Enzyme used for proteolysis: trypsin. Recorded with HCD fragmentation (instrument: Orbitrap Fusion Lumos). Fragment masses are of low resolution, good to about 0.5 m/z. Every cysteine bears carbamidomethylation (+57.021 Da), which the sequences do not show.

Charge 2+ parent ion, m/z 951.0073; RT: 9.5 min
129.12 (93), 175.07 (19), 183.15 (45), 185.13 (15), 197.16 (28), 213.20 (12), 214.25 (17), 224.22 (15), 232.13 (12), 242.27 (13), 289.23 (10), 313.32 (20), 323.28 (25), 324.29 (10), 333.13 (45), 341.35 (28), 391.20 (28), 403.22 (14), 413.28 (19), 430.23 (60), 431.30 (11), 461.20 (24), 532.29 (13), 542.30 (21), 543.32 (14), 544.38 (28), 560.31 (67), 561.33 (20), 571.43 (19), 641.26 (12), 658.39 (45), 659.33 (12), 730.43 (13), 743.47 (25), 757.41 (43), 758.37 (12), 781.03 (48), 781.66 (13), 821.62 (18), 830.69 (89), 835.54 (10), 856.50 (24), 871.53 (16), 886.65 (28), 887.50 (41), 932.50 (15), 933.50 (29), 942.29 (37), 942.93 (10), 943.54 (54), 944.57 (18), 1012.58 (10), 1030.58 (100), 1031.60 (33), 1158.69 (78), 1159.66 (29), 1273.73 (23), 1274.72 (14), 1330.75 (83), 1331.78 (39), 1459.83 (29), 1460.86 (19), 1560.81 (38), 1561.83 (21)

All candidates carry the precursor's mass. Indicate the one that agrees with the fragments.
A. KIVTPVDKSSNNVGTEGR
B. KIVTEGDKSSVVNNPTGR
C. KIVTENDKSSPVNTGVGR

KIVTEGDKSSVVNNPTGR, labeled B.

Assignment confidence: confident, 99%
Annotation: [(175.07, "y1"), (214.25, "a2"), (224.22, "b2-H2O"), (232.13, "y2"), (242.27, "b2"), (313.32, "a3"), (323.28, "b3-H2O"), (333.13, "y3"), (341.35, "b3"), (413.28, "y4-NH3"), (430.23, "y4"), (431.30, "y4 13C"), (544.38, "y5"), (571.43, "b5"), (641.26, "y6-NH3"), (658.39, "y6"), (659.33, "y6 13C"), (730.43, "y14++"), (743.47, "b7"), (757.41, "y7"), (758.37, "y7 13C"), (781.03, "y15++"), (821.62, "y16-H2O++"), (830.69, "y16++"), (835.54, "b16++"), (856.50, "y8"), (871.53, "b8"), (942.29, "precursor-H2O++"), (943.54, "y9"), (944.57, "y9 13C"), (1012.58, "y10-H2O"), (1030.58, "y10"), (1031.60, "y10 13C"), (1158.69, "y11"), (1159.66, "y11 13C"), (1273.73, "y12"), (1274.72, "y12 13C"), (1330.75, "y13"), (1331.78, "y13 13C"), (1459.83, "y14"), (1460.86, "y14 13C"), (1560.81, "y15"), (1561.83, "y15 13C")]